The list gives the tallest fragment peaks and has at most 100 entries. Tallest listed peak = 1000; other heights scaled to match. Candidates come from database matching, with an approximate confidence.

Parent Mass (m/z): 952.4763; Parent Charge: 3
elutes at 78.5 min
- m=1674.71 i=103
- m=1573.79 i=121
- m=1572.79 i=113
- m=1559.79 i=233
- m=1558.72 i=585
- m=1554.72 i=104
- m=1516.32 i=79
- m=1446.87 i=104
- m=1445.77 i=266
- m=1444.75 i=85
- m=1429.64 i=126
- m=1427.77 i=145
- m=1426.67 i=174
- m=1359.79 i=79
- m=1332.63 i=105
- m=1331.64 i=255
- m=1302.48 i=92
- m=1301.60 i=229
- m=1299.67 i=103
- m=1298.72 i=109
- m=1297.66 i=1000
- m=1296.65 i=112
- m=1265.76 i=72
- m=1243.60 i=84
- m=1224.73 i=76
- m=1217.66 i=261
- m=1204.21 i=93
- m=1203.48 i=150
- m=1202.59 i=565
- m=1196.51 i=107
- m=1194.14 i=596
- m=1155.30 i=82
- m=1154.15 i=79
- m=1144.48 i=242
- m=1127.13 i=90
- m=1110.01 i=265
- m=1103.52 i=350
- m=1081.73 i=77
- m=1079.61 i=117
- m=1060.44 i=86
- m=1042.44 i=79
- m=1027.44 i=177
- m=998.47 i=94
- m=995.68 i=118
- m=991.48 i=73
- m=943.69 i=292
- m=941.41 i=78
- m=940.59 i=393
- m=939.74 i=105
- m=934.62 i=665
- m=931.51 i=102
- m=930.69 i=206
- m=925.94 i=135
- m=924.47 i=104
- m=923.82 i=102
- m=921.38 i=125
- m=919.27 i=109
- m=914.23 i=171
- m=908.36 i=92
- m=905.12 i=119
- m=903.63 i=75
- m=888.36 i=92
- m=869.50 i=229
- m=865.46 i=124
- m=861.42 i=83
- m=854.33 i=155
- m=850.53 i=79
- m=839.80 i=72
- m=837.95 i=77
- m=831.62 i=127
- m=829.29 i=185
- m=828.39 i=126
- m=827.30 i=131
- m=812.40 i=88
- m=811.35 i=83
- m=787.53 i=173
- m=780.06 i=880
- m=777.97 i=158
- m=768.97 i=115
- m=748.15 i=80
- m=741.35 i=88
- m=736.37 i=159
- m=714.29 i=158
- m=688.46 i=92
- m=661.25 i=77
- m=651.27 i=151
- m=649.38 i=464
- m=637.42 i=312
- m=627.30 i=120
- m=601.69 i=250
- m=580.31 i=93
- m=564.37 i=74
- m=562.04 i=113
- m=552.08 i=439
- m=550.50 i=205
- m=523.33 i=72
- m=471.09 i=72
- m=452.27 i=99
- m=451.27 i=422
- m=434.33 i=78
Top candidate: (tmtpro)-DGSC(mmts)GVAYVVQEPGDYEVSVK(tmtpro)
Certainty: 99%
Modified residues: a TMTpro tag on the N-terminus, methylthio (MMTS) blocking on C4 and a TMTpro tag on K21
Calculated monoisotopic mass: 2854.4014 Da
Precursor error: +2.0 ppm
Matched intensity: 49%
Backbone bonds with an ion: 13 of 20
From protein: Filamin-A (FLNA, P21333)
Protein positions: 2290-2310
Species: Homo sapiens
Precursor neutral mass: 2854.407 Da
Order taken from the database: D1-S3, C4-V6, P13-Y16
Assignments: 434.33 = y1-NH3; 451.27 = y1; 452.27 = y1 M+1; 550.50 = y2; 564.37 = b3; 637.42 = y3; 649.38 = y9²⁺; 651.27 = b10²⁺; 736.37 = y4; 777.97 = y11²⁺; 780.06 = b12²⁺; 865.46 = y5; 869.50 = b6; 940.59 = b7; 941.41 = b7 M+1; 1060.44 = b17²⁺; 1103.52 = b8; 1110.01 = b18²⁺; 1194.14 = b20-H2O²⁺; 1202.59 = b9; 1203.48 = b9 M+1; 1297.66 = y9; 1298.72 = y9 M+1; 1301.60 = b10; 1302.48 = b10 M+1; 1426.67 = y10; 1427.77 = y10 M+1; 1429.64 = b11; 1554.72 = y11; 1558.72 = b12; 1559.79 = b12 M+1

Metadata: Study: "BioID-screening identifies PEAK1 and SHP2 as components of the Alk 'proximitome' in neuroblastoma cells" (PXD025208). Derived from Homo sapiens. The sample: strain: neuroblastoma cell line expressing inducible ALK-BirA*; material: cells; extract: streptavidin pull-down of biotinylated proteins. Enzymatic digestion was performed using trypsin. The instrument was Orbitrap Fusion Lumos, and the fragmentation method was CID. Fragment tolerance: 0.5 m/z.